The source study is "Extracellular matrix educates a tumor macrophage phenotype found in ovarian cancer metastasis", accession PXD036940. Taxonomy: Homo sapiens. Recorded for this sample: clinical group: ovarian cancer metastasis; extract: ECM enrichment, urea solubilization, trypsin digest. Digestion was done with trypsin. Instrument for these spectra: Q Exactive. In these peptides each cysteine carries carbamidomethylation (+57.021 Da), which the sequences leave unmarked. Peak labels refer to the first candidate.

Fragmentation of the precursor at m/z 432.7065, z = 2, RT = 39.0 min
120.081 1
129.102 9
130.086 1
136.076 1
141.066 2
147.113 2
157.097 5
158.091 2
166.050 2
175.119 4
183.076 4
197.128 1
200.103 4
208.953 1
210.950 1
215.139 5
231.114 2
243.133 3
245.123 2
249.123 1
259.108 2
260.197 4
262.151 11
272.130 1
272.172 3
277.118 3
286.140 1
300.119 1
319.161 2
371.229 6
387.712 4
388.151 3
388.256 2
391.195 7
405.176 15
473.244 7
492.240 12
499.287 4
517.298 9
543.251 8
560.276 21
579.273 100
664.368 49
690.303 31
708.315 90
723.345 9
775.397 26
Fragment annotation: 175.119 y1+; 262.151 y2+; 391.195 y3+; 492.240 y4+; 579.273 y5+; 708.315 y6+; 157.097 b1+; 286.140 b2+; 158.091 y1-NH3+; 245.123 y2-NH3+; 129.102 a1+
Sequence: [Carbamyl]-LESTESR, high
PTMs: carbamylation on the N-terminus
Formula: C33H57N11O16
Precursor error: -0.0 ppm
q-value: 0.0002
Observed mass: 863.398 Da